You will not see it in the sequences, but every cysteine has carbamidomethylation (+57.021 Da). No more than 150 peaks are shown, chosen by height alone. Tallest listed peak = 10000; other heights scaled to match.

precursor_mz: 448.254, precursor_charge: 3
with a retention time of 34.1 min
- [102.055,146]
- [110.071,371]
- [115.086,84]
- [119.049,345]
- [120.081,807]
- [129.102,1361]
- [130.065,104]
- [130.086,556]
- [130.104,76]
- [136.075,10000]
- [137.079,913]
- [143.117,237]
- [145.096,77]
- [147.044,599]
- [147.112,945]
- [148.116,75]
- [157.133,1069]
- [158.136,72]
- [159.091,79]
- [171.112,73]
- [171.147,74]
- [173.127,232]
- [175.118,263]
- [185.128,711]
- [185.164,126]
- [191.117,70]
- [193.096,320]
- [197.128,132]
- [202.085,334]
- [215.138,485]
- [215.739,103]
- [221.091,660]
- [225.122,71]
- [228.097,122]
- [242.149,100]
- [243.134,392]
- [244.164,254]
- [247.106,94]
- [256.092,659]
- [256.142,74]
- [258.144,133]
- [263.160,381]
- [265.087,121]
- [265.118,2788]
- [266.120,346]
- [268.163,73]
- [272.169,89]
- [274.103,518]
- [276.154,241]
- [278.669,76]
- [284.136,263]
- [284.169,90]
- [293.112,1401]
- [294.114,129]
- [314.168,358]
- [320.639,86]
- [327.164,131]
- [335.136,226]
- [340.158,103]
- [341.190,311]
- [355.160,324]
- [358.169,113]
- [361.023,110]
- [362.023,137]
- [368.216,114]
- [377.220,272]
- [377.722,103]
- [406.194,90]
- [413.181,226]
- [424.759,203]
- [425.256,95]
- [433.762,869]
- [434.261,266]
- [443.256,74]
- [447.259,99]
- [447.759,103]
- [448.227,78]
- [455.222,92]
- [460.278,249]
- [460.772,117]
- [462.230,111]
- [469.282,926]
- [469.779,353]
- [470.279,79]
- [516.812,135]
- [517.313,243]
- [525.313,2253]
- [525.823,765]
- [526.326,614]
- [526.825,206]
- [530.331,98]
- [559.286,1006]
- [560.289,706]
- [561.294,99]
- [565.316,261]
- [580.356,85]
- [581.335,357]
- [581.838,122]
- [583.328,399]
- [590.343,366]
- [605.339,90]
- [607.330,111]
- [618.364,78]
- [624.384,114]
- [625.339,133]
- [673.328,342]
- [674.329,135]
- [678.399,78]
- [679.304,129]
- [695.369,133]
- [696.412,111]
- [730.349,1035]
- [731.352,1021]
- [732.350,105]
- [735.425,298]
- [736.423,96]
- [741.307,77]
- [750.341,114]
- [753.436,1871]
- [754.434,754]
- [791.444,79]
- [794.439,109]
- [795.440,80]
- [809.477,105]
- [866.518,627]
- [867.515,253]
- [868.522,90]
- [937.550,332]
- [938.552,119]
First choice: YELAIGLNKGHK (confident)
Explained intensity: 63%
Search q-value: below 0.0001
Order not shown by the fragments: none
Marked peaks:
* 147.112 = y1
* 284.169 = y2
* 341.190 = y3
* 469.282 = y4
* 583.328 = y5
* 696.412 = y6
* 753.436 = y7
* 377.220 = y7++
* 866.518 = y8
* 433.762 = y8++
* 937.550 = y9
* 525.823 = y10++
* 590.343 = y11++
* 293.112 = b2
* 406.194 = b3
* 129.102 = y1-H2O
* 130.086 = y1-NH3
* 460.772 = y9-NH3++
* 517.313 = y10-NH3++
* 581.335 = y11-H2O++
* 265.118 = a2
* 143.117 = int(IG-CO)
* 157.133 = int(LA-CO)
* 171.112 = int(IG)
* 185.128 = int(LA)
* 215.138 = int(EL-CO)
* 225.122 = int(EL-H2O)
* 242.149 = int(AIG)
* 243.134 = int(EL)
* 314.168 = int(ELA)
* 102.055 = E immonium
* 110.071 = H immonium
* 136.075 = Y immonium
* 130.104 = y1-H2O M+1
* 137.079 = Y immonium M+1
* 148.116 = y1 M+1
* 158.136 = int(LA-CO) M+1
* 266.120 = a2 M+1
* 294.114 = b2 M+1
* 377.722 = y7++ M+1
* 434.261 = y8++ M+1
* 526.326 = y10++ M+1
* 526.825 = y10++ M+2
* 581.838 = y11-H2O++ M+1
* 754.434 = y7 M+1
* 867.515 = y8 M+1
* 868.522 = y8 M+2
* 938.552 = y9 M+1

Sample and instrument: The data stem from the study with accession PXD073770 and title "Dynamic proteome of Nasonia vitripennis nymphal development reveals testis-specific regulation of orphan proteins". The material is from Nasonia vitripennis. Cleavage enzyme: trypsin. The instrument used was Q Exactive HF.